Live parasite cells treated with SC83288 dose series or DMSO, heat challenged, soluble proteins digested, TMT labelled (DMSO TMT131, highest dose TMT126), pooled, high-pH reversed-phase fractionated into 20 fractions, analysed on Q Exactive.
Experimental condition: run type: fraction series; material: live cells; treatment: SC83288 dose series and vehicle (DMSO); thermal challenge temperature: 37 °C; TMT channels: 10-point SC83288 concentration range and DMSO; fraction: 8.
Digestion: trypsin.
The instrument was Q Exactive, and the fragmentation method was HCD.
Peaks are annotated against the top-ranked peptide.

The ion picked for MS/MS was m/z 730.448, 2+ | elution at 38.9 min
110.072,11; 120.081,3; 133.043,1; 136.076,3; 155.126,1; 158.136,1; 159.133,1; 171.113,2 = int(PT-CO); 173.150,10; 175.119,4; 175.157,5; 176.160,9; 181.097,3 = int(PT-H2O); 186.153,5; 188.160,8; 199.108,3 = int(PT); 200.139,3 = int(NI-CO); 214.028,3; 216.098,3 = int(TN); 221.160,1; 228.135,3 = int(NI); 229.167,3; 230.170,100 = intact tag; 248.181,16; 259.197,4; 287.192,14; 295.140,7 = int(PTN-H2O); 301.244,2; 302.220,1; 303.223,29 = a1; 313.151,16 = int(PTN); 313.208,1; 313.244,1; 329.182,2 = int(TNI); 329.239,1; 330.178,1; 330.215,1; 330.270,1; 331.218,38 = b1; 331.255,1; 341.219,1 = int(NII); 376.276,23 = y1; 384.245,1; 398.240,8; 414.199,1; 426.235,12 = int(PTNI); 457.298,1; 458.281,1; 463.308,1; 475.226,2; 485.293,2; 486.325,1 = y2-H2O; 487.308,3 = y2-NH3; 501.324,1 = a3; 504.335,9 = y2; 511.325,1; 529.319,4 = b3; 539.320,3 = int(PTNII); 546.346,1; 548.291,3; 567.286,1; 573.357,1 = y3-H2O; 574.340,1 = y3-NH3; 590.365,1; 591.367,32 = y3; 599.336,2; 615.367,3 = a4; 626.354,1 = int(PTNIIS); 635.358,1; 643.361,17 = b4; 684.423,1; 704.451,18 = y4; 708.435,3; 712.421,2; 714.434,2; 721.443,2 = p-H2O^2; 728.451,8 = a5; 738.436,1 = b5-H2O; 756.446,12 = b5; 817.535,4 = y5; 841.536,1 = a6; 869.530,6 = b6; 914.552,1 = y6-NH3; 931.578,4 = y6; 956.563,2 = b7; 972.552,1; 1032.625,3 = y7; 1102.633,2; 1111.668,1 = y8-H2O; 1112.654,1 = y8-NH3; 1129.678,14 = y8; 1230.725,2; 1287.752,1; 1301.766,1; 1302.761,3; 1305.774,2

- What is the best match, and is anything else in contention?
  (tmt)-TPTNIISQK(tmt) 99%

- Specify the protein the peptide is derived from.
  Protein phosphatase PPM11, putative (PF3D7_1208900, Q8I5V9), residues 1375 to 1383.

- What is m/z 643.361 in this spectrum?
  The m/z 643.361 peak is b4, meaning the first 4 residues (TPTN), charge 1+.

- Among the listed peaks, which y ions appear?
  y1, y2, y3, y4, y5, y6, y7 and y8.

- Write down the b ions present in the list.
  b1, b3, b4, b5, b6 and b7.